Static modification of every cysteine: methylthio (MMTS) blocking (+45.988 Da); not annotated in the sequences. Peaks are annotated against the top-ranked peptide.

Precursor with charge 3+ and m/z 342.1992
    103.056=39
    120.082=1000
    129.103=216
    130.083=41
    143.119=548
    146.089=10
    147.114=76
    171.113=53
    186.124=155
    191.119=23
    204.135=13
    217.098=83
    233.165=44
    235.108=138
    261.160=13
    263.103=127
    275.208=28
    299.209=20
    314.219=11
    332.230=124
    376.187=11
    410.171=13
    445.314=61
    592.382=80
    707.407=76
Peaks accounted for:
y1 147.114
y2 275.208
y3 332.230
y4 445.314
y5 592.382
y6 707.407
b2 171.113
y1-H2O 129.103
y3-H2O 314.219
a2 143.119
internal GK 186.124
internal LF-CO 233.165
internal FD-CO 235.108
internal LF 261.160
internal FD 263.103
internal IGK 299.209
internal LFD 376.187
internal FDF 410.171
imm. F 120.082
Top hit: GLFDFIGKK
Estimated confidence: near certain
Could also be: nothing close
PTMs: none
Molecular formula: C50H77N11O12
Calculated monoisotopic mass: 1023.5753 Da
Mass error: +0.4 ppm
Share of listed intensity explained: 93%
Bonds covered: 7 of 8
Observed mass: 1023.576 Da
Order taken from the database: G1-L2

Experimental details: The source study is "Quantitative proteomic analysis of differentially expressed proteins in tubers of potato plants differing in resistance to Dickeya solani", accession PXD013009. In terms of species, the sample is from Solanum tuberosum. Recorded for this sample: material: tuber tissue. Protease for the digest: trypsin. The mass spectrometer was Q Exactive.